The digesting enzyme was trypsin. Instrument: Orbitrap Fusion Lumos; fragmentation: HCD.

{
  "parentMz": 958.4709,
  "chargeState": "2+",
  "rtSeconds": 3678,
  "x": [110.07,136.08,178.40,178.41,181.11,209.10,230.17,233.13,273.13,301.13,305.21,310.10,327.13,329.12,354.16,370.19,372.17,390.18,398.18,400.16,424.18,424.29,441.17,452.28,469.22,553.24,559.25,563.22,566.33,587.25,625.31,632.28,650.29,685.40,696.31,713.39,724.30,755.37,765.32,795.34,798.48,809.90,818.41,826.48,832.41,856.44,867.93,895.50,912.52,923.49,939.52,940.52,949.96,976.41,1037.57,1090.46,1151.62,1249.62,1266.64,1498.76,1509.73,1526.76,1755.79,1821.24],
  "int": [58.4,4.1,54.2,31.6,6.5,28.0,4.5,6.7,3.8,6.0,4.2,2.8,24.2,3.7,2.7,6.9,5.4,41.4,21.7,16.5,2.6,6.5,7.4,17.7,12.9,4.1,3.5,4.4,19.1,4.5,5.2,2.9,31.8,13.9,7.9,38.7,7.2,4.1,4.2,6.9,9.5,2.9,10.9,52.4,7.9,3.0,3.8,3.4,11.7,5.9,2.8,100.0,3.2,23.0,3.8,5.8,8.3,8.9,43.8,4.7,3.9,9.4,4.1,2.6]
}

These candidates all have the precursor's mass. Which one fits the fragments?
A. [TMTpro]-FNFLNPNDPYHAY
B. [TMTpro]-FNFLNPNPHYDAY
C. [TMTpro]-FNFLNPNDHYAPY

[TMTpro]-FNFLNPNDPYHAY, choice A.

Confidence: 99%
Assignments:
  110.07 immonium H
  136.08 immonium Y
  181.11 HA-CO internal
  209.10 HA internal
  273.13 YH-CO internal
  301.13 YH internal
  305.21 tag ion
  327.13 PND internal
  372.17 y(3)-H2O
  390.18 y(3)
  398.18 PYH internal
  424.18 PNDP internal
  424.29 a(1)
  441.17 NPND internal
  452.28 b(1)
  469.22 PYHA internal
  553.24 y(4)
  566.33 b(2)
  587.25 PNDPY internal
  650.29 y(5)
  685.40 a(3)
  713.39 b(3)
  724.30 PNDPYH internal
  765.32 y(6)
  798.48 a(4)
  826.48 b(4)
  832.41 b(11)++
  867.93 b(12)++
  912.52 a(5)
  923.49 b(5)-NH3
  940.52 b(5)
  949.96 precursor-NH3++
  976.41 y(8)
  1037.57 b(6)
  1090.46 y(9)
  1151.62 b(7)
  1249.62 b(8)-NH3
  1266.64 b(8)
  1498.76 a(10)
  1509.73 b(10)-NH3
  1526.76 b(10)